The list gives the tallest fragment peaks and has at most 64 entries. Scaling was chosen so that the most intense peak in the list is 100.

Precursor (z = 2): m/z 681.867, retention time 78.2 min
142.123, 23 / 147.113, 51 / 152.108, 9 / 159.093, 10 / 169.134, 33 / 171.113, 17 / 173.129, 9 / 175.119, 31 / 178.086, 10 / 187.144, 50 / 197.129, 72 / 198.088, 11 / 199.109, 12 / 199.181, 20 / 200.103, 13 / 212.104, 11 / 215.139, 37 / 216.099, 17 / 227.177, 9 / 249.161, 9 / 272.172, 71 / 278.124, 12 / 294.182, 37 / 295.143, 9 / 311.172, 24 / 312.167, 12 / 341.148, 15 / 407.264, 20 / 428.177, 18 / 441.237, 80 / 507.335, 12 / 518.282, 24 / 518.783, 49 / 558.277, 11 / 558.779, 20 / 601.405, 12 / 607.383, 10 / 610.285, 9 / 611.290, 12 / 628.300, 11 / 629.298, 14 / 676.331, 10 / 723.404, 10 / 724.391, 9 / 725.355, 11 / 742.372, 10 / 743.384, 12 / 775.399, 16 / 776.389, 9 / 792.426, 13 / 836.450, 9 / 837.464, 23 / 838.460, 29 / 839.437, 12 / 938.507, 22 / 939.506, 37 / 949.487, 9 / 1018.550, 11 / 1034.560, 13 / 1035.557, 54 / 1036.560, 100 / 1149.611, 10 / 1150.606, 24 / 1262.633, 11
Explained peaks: 147.113 y1 +K; 294.182 y2 +F; 407.264 y3 +L; 607.383 y5 +TV; 836.450 y7 +ND; 1034.560 y9 +PT; 215.139 b2 +LT; 197.129 b2-H2O; 311.172 b3-H2O; 187.144 a2; 428.177 internal PTND
Top hit: LTNPTNDTVLFK, very high, 99%
Modifications: none
Molecular formula: C61H99N15O20
Theoretical neutral mass: 1361.7191 Da
Matched intensity: 24%

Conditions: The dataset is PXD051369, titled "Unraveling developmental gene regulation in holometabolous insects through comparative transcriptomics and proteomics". The sample was prepared from Bombyx mori. The sample: material: whole animal; time: egg, freshly laid (white); stage: egg. The protein sample was treated with trypsin for digestion. Instrument and fragmentation method: Orbitrap Exploris 480, HCD.